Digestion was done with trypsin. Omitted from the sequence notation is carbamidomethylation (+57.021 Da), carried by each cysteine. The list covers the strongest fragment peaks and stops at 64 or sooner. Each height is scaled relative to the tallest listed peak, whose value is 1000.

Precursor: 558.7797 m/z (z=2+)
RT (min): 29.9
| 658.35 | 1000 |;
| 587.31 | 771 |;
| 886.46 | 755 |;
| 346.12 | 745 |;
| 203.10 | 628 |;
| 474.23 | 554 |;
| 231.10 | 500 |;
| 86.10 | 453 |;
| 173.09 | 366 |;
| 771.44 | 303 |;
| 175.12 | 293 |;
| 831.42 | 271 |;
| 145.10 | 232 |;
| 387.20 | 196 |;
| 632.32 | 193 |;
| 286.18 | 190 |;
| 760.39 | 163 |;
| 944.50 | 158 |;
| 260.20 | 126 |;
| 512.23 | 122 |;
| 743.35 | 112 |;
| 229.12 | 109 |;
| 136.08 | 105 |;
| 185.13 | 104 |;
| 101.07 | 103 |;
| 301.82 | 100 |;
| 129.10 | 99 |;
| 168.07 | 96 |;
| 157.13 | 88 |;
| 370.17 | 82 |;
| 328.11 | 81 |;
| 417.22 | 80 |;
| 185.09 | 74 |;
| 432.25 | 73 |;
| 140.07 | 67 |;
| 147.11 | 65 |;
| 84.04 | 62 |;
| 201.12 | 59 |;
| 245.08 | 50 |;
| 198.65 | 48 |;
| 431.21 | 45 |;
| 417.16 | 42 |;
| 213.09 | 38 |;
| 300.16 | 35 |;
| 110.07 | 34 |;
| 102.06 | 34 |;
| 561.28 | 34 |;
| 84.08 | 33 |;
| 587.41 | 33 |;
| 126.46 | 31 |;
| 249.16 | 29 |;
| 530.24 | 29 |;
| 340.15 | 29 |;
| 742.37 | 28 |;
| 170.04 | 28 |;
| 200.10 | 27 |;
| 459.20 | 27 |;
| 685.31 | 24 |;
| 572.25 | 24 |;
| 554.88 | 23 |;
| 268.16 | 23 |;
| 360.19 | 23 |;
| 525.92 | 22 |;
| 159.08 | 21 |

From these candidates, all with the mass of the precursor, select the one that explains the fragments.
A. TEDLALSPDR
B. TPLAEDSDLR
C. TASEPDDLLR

A
The b and y ion matches total 11 for A, 1 for B and 2 for C.

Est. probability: 0.99
Fragment assignments:
y1: 175.12
y3: 387.20
y4: 474.23
y5: 587.31
y6: 658.35
y7: 771.44
y8: 886.46
b2: 231.10
b3: 346.12
b4: 459.20
b5: 530.24
y3-NH3: 370.17
b2-H2O: 213.09
b3-H2O: 328.11
b5-H2O: 512.23
a2: 203.10
a4: 431.21
int LA-CO: 157.13
int SP: 185.09
int LA: 185.13
int LS: 201.12
int DL: 229.12
int ED: 245.08
int DLA: 300.16
E-H2O immonium: 84.04
L/I immonium: 86.10
E immonium: 102.06